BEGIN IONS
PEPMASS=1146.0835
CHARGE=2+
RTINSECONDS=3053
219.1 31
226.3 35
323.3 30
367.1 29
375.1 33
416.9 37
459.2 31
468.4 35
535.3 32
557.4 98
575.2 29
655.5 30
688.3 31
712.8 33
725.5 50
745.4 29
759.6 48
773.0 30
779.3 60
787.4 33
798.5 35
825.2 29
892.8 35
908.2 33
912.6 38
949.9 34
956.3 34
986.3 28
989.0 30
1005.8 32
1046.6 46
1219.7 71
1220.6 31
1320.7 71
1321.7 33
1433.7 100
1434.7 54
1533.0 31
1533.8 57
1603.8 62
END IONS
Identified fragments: 779.3 y7, 1219.7 y12, 1320.7 y13 +T, 1433.7 y14 +L, 1533.0 y15 +V, 1603.8 y16 +A, 219.1 b2 +AM(ox), 575.2 b5 +LQD, 688.3 b6 +I, 759.6 b7 +A, 557.4 b5-H2O, 1220.6 y12 isotope, 1321.7 y13 isotope, 1434.7 y14 isotope
Putative peptide: AM(ox)LQDIAVLTGGQVVSEDMGIK
Confidence in the match: good
Chemical formula: C97H167N25O34S2
Intensity explained: 46%
Cleavages seen: 8 of 21
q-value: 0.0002
Stretches of unproven order: A1-M2, L3-D5, G11-V15, S16-K22

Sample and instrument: Experimental condition: organism: Ruminiclostridium cellulolyticum + Desulfovibrio vulgaris + Methanospirillum hungatei + Methanosaeta concilii; strain: H10 + Hildenborough + JF-1 + GP6; material: cells (quad-culture cell pellet); medium: modified VM medium with 10 g/L cellulose. Enzyme used for proteolysis: trypsin. MS instrument: LTQ Orbitrap Elite | fragmentation: HCD. Fragment tolerance: 0.5 m/z.